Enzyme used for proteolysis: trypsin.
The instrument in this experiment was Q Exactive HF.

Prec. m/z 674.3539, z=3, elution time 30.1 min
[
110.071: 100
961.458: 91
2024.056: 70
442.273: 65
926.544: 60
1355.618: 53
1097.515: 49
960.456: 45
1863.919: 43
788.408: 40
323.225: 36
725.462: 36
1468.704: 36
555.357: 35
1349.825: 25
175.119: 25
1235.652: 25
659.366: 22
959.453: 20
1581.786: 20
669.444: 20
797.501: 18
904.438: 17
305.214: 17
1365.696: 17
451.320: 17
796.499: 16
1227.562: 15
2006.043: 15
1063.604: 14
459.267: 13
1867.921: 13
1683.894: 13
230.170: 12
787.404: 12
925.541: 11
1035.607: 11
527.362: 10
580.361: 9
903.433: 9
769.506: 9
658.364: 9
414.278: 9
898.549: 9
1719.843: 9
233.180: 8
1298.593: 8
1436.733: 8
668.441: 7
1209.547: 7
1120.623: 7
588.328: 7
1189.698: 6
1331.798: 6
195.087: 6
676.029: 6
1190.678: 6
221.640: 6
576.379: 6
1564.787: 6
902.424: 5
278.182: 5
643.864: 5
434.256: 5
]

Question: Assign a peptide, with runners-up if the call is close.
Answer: [+304.2071]-HLLGAEHGDEAQGGGLR (0.99)

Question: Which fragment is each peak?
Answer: y1 175.119, y5 459.267, y7 658.364, y8 787.404, y9 902.424, y10 959.453, b1 442.273, b1^2 221.640, b2 555.357, b2^2 278.182, b3 668.441, b4 725.462, b5 796.499, b6 925.541, a1 414.278, a2 527.362, H immonium 110.071, cleaved tag 305.214

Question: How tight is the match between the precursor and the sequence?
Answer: The m/z should be 674.3543 in theory, so the error is -0.6 ppm.

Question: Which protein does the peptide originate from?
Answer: WD repeat-containing protein 18 (Wdr18, Q499N3), residues 342 to 358.

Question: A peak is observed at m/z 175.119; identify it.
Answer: m/z 175.119 is y1: the last residue (R), charge 1+.